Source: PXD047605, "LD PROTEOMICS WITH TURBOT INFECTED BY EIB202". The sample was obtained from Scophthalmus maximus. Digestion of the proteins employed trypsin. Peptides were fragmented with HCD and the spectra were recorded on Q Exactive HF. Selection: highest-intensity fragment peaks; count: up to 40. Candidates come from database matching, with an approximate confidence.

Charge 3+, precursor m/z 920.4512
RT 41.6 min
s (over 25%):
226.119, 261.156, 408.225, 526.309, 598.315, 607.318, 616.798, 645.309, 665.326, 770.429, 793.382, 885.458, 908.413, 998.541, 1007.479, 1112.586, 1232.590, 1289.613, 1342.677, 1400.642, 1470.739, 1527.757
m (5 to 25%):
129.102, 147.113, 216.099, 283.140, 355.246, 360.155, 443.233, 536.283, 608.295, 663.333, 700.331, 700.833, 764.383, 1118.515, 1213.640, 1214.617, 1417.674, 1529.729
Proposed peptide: RVVGNPFDLNTEQGPQVDQEQFNK
P(correct): 99%
Mods: none
Formula: C119H183N35O41
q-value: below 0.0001
Stretches of unproven order: R1-V3, G4-N5, P6-F7, P15-Q16
Annotated peaks: y1-H2O 129.102, y1 147.113, NT internal 216.099, PQ internal 226.119, y2 261.156, QGP internal 283.140, b3 355.246, PFD internal 360.155, y3 408.225, b8^2 443.233, b5 526.309, y4 536.283, b11-H2O^2 598.315, b11^2 607.318, y10^2 616.798, y11^2 645.309, b12-NH3^2 663.333, y5 665.326, y12-H2O^2 700.331, y12-H2O^2 iso1 700.833, b14^2 764.383, b7 770.429, y6 793.382, b8 885.458, y7 908.413, b9 998.541, y8 1007.479, b10 1112.586, y9-NH3 1118.515, b11 1213.640, y10 1232.590, y11 1289.613, b12 1342.677, y12-NH3 1400.642, y12 1417.674, b13 1470.739, b14 1527.757